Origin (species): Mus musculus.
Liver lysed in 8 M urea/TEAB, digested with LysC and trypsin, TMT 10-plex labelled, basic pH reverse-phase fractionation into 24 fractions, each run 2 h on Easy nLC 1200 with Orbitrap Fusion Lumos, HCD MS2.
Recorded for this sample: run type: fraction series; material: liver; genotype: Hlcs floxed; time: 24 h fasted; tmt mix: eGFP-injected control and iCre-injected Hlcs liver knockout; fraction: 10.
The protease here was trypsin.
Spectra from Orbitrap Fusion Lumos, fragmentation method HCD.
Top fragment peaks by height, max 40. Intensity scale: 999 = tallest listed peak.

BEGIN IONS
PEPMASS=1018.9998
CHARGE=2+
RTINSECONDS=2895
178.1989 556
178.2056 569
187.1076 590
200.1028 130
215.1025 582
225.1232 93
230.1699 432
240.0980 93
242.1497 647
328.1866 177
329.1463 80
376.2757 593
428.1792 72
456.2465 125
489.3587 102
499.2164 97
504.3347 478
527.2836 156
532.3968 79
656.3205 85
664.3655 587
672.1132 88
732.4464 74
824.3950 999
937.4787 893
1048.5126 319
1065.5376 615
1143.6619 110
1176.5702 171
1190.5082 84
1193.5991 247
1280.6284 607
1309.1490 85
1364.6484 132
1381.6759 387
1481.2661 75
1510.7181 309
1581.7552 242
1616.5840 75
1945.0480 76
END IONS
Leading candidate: DVLQAETSQQLC[Carbamidomethyl]C[Carbamidomethyl]QK[TMT6plex] - confident
Modified residues: carbamidomethylation on C12, carbamidomethylation on C13 and a TMT 6/10/11-plex tag on K15 | Chemical formula: C80[13C]4H142N23[15N]O30S2 | Precursor mass error: -0.9 ppm | Intensity explained: 80% | Backbone bonds with an ion: 13 of 14 | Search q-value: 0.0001 | Protein match: Sorting nexin-6 (Snx6, Q6P8X1) | Protein positions: 336-350 | Neutral mass: 2035.985 Da | Stretches of unproven order: D1-V2
What each peak is: 376.2757 -> y1, 504.3347 -> y2, 664.3655 -> y3, 824.3950 -> y4, 937.4787 -> y5, 1065.5376 -> y6, 1193.5991 -> y7, 1280.6284 -> y8, 1381.6759 -> y9, 1510.7181 -> y10, 1581.7552 -> y11, 215.1025 -> b2, 328.1866 -> b3, 456.2465 -> b4, 527.2836 -> b5, 656.3205 -> b6, 1048.5126 -> y6-NH3, 1176.5702 -> y7-NH3, 1364.6484 -> y9-NH3, 187.1076 -> a2, 200.1028 -> internal QA, 242.1497 -> internal LQ, 329.1463 -> internal QAE, 230.1699 -> tag ion